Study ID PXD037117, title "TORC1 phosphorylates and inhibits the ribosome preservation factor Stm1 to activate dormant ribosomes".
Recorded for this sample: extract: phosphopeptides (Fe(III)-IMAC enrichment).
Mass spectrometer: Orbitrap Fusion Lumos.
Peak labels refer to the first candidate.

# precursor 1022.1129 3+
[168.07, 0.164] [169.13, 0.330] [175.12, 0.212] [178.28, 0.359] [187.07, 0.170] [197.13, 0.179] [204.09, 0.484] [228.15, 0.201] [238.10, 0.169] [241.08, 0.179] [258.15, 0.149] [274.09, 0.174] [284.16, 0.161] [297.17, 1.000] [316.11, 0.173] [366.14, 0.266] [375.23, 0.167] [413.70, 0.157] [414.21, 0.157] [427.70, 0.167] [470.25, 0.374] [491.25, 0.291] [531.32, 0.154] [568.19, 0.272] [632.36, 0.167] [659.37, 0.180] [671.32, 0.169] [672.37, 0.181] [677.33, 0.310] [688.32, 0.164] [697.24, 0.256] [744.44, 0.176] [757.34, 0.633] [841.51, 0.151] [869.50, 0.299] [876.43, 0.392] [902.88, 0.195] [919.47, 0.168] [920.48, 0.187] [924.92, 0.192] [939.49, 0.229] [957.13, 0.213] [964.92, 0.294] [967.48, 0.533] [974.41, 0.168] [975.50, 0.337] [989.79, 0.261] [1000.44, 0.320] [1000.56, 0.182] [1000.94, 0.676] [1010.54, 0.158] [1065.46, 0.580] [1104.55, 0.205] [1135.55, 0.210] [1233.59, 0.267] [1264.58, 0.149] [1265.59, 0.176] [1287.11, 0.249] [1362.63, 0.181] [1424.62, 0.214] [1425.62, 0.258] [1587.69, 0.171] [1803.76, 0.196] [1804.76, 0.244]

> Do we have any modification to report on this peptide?
The answer is yes: phosphorylation on S3, phosphorylation on S7 and carbamidomethylation on C15.

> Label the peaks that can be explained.
y(4)+ at 491.25, y(5)+ +W at 677.33, y(7)+ +NK at 919.47, y(9)+ +SE at 1135.55, y(10)+ +E at 1264.58, y(11)+ +C[+57.0215] at 1424.62, y(12)+ +Y at 1587.69, y(14)+ +SE at 1803.76, y(16)++ +PV at 1000.44, b(2)+ +RA at 228.15, b(6)+ at 688.32, b(9)+ +S[+79.9663]PI at 1065.46, y(2)-H2O+ at 258.15, b(3)-H3PO4+ at 297.17, b(7)-H3PO4+ at 757.34, b(8)-H3PO4++ at 427.70, b(9)-H3PO4+ at 967.48, internal PVS at 284.16, internal PPVS[+79.9663]PI at 671.32, y(7)+ isotope at 920.48, y(16)++ isotope at 1000.94, y(10)+ isotope at 1265.59, y(11)+ isotope at 1425.62, y(14)+ isotope at 1804.76

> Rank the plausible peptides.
{"RAS[+79.9663]PPVS[+79.9663]PIPVSEYC[+57.0215]ESENKWSQEK": "99%"}